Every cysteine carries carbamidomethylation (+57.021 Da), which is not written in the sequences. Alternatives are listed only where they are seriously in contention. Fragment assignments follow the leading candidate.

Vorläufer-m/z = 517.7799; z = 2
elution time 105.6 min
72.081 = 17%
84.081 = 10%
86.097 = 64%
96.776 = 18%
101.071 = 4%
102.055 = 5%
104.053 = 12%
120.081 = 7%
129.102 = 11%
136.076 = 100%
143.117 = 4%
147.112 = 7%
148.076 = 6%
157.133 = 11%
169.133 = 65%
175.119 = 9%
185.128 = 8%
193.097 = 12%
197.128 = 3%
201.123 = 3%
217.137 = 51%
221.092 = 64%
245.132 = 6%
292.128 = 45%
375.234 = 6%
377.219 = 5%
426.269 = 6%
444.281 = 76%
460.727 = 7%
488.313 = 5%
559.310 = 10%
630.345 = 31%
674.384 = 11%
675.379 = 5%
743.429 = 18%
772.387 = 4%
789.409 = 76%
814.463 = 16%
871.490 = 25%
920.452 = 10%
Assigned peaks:
147.112 → y1 +K
444.281 → y4 +PSL
559.310 → y5 +D
630.345 → y6 +A
743.429 → y7 +L
814.463 → y8 +A
871.490 → y9 +G
221.092 → b2 +YG
292.128 → b3 +A
129.102 → y1-H2O
426.269 → y4-H2O
193.097 → a2
157.133 → int AL-CO
185.128 → int AL
201.123 → int SL
84.081 → immonium K-NH3
86.097 → immonium L/I
136.076 → immonium Y
Peptide: YGALADPSLK (prob. 99%)
Modified residues: none | Elemental formula: C47H75N11O15 | Calculated monoisotopic mass: 1033.5444 Da | Mass error: +0.8 ppm | Bonds covered: 7 of 9 | Precursor neutral mass: 1033.545 Da | Termini: one end was not made by the enzyme

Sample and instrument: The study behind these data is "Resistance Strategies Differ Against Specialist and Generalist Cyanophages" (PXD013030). Experimental condition: organism: Synechococcus; treatment: cyanophage infection. For digestion, trypsin was used. The measurements used Q Exactive as the mass spectrometer and HCD for fragmentation.